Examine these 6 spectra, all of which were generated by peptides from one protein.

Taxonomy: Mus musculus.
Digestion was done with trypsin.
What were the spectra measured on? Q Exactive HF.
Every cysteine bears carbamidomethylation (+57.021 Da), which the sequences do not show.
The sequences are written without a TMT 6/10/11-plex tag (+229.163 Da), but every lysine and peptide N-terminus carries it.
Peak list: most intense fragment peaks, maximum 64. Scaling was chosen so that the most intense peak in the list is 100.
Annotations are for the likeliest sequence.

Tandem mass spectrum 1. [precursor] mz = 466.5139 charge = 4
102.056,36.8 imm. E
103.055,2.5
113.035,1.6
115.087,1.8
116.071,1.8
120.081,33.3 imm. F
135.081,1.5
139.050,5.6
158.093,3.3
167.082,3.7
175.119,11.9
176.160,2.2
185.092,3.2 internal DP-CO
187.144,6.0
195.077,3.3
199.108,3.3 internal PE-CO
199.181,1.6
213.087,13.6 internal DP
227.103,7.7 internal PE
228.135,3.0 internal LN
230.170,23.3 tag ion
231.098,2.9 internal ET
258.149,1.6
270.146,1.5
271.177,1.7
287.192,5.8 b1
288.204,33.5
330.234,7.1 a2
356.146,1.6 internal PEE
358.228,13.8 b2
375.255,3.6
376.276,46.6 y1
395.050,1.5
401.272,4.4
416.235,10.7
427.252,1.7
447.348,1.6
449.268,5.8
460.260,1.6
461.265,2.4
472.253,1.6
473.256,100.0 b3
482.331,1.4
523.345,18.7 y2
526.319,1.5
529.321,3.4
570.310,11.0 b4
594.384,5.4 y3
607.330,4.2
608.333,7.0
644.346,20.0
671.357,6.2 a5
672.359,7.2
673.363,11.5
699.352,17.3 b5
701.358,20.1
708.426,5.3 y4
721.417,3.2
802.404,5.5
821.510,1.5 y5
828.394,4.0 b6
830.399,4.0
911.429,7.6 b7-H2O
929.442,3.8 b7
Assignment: GADPEETILNAFK - 0.99

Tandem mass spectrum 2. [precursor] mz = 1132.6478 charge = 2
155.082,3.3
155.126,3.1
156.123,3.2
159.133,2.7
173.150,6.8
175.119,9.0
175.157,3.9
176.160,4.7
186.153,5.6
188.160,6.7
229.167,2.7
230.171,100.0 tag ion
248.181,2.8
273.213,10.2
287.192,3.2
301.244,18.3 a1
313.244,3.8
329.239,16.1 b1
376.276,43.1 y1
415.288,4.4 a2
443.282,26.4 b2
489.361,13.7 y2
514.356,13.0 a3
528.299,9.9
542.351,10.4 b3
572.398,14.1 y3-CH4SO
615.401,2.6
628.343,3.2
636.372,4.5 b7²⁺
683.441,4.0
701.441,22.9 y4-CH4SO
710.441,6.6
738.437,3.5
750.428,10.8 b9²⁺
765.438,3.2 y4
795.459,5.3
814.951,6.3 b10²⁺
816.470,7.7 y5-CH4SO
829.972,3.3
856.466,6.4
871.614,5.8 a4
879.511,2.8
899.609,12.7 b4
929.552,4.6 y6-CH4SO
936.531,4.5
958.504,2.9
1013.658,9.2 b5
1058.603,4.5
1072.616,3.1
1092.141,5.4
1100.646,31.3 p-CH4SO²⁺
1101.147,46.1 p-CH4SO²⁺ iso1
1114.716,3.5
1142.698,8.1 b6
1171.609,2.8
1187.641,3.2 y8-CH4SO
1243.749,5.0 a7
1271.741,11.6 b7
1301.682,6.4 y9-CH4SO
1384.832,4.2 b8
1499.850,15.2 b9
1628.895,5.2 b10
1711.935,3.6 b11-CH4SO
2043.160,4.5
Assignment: VNVKNEEIDEM[+15.9949]IK - 0.99

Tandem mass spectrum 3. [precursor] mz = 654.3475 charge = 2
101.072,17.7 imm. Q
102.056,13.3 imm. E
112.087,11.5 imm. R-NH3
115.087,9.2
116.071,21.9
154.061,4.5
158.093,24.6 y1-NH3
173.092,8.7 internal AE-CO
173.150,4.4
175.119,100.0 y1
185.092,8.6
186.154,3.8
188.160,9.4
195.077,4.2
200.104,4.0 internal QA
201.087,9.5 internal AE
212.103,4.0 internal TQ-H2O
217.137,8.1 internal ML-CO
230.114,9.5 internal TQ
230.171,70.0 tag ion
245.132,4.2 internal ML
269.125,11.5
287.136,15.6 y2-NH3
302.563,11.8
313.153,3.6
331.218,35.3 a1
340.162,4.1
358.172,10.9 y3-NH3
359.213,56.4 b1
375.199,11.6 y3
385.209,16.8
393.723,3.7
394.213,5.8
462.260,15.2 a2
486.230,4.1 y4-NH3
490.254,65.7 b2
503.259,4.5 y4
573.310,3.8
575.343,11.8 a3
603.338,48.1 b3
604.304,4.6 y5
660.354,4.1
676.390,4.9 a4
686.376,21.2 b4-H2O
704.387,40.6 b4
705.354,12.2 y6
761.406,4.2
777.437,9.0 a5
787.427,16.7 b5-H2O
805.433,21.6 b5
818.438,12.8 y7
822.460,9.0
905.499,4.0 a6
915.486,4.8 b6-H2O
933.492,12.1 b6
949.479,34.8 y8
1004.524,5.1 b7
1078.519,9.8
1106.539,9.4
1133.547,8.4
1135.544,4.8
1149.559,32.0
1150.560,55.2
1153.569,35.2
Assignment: EMLTTQAER - 0.99

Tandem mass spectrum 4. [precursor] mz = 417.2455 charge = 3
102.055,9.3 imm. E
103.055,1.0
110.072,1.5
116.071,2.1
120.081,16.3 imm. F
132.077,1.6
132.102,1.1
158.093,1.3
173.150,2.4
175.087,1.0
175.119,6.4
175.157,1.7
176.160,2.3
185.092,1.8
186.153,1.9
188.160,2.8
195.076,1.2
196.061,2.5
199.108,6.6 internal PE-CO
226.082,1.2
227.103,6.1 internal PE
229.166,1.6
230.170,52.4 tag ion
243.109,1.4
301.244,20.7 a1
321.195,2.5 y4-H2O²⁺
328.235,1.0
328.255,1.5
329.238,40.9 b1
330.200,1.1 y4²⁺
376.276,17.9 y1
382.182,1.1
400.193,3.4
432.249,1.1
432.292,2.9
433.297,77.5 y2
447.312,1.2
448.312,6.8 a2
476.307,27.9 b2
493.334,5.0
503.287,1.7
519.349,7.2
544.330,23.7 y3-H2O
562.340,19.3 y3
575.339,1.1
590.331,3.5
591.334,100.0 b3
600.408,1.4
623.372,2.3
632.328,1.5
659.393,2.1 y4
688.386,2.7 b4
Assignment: VFDPEGK - 0.99

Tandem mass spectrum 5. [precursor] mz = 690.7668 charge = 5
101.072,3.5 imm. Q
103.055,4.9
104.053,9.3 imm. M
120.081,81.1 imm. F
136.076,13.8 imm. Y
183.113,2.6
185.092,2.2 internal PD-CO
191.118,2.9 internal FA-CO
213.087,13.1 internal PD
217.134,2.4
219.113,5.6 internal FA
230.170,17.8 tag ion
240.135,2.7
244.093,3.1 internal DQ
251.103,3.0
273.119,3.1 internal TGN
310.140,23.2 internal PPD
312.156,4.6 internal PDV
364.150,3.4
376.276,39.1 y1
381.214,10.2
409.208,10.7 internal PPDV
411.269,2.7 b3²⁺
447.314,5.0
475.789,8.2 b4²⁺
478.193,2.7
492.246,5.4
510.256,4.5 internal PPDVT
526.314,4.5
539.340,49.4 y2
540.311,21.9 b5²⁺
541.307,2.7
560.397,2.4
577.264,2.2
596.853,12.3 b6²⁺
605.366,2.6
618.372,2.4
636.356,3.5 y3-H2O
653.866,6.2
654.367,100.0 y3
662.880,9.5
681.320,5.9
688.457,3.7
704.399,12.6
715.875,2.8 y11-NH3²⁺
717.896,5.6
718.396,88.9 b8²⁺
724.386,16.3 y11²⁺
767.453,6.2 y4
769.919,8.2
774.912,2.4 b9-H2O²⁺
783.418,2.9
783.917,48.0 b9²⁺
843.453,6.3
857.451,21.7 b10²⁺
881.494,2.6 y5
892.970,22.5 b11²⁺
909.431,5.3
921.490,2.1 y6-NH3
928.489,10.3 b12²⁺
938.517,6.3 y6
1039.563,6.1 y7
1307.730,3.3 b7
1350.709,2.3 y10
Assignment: FSKEEIDQMFAAFPPDVTGNLDYK - 0.99

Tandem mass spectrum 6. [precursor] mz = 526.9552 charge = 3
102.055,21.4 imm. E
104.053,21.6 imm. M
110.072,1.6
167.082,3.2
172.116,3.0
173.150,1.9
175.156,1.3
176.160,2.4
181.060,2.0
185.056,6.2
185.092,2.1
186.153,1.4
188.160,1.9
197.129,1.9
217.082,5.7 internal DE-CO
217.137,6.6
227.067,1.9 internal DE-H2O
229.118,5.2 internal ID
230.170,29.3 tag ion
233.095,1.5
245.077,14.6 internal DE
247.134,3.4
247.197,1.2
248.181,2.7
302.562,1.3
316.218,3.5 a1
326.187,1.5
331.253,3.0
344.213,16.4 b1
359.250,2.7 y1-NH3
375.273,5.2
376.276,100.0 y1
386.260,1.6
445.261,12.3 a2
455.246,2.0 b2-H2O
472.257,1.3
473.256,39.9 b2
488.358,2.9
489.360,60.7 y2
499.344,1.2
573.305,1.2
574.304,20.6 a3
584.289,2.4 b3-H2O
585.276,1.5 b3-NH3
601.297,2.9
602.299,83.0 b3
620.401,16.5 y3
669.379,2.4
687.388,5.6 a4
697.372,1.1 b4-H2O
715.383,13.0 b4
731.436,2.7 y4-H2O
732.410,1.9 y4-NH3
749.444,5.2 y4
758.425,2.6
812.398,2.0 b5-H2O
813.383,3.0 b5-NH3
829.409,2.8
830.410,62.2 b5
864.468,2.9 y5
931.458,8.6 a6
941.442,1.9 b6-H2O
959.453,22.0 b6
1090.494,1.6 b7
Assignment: NEEIDEMIK - 0.99

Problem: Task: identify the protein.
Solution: Myosin regulatory light chain 2, ventricular/cardiac muscle isoform (Myl2, P51667).

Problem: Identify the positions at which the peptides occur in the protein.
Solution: VNVKNEEIDEMIK (59-71), NEEIDEMIK (63-71), GADPEETILNAFK (92-104), VFDPEGK (105-111), EMLTTQAER (121-129), FSKEEIDQMFAAFPPDVTGNLDYK (130-153).

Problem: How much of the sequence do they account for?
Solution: Covered residues: 66/166 (40%).